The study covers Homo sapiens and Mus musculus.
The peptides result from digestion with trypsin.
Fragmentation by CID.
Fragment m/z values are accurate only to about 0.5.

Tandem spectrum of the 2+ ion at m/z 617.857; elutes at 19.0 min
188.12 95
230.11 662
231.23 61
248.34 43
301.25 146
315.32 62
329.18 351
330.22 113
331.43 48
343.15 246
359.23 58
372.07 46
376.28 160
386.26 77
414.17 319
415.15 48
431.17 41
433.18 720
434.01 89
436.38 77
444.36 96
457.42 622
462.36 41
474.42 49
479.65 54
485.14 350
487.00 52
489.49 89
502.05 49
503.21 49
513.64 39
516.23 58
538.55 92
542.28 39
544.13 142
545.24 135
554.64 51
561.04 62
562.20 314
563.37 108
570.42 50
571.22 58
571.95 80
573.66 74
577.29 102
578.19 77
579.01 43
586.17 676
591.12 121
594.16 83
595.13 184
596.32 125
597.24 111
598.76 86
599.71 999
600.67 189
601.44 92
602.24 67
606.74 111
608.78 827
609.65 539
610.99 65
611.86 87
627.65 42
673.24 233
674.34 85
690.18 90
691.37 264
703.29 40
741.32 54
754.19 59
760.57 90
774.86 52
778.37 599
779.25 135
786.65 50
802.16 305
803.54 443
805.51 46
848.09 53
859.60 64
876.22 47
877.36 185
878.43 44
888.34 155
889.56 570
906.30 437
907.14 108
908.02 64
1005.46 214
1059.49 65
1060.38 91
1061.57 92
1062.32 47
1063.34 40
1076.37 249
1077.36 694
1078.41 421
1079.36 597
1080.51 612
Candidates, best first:
- [TMT6plex]-VQSEEGK[TMT6plex] (very strong)
Modifications: a TMT 6/10/11-plex tag on the N-terminus and a TMT 6/10/11-plex tag on K7 | Elemental formula: C47[13C]8H93N11[15N]2O18 | Bond coverage: 6 of 6 | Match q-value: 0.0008 | Protein match: Voltage-gated potassium channel subunit beta-3 (Kcnab3, P97382)
What each peak is:
608.78 → precursor-H2O(2+)
433.18 → y2
457.42 → b2
778.37 → y5
906.30 → y6
329.18 → b1
562.20 → y3
802.16 → b5
691.37 → y4
673.24 → b4
376.28 → y1
888.34 → y6-H2O
301.25 → a1
544.13 → b3
779.25 → y5 isotope
907.14 → y6 isotope
563.37 → y3 isotope
434.01 → y2 isotope
674.34 → b4 isotope
359.23 → y1-NH3
516.23 → a3